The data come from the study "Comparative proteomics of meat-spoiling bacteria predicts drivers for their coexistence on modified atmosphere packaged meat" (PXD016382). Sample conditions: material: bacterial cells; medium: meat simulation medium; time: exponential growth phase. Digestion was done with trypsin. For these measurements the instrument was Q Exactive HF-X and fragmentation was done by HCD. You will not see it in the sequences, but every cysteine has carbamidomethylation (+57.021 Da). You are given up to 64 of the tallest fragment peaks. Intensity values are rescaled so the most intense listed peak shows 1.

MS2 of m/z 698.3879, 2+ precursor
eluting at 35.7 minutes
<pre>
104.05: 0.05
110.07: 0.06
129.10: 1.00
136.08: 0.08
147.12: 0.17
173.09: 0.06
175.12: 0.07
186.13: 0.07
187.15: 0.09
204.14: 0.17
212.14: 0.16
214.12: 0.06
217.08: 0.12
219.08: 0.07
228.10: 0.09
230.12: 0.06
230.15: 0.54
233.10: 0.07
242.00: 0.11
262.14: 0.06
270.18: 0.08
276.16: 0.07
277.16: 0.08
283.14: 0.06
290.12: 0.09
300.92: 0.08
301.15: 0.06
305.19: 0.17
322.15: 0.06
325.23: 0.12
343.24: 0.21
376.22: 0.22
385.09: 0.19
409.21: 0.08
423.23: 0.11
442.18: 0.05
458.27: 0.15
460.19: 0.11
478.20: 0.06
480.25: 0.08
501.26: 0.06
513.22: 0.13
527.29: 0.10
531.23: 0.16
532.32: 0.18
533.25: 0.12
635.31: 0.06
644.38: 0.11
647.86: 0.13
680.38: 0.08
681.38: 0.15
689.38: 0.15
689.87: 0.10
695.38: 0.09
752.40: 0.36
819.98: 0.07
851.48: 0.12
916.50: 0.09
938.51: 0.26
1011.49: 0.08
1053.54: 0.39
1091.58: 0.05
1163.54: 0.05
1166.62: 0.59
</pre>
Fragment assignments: y1 +K at 147.12, y2 +G at 204.14, y3 +T at 305.19, y4 +A at 376.22, y6 +GV at 532.32, y7 +Y at 695.38, y8 +G at 752.40, y9 +V at 851.48, y10 +S at 938.51, y11 +D at 1053.54, y12 +L at 1166.62, y13 2+ +K at 647.86, b2 +TK at 230.15, b3 +L at 343.24, b4 +D at 458.27, b6 +SV at 644.38, b11 at 1091.58, y1-H2O at 129.10, y2-H2O at 186.13, b2-H2O at 212.14, b3-H2O at 325.23, b5-H2O at 527.29, parent-H2O 2+ at 689.38, parent-NH3 2+ at 689.87, int(AT) at 173.09, int(ATG) at 230.12, immonium Y at 136.08
ID: TKLDSVGYGVATGK
Certainty: 99%
Alternatives: n/a
Precursor error: +14.8 ppm; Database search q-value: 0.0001; Protein's organism: Carnobacterium maltaromaticum; Stretches of unproven order: G9-V10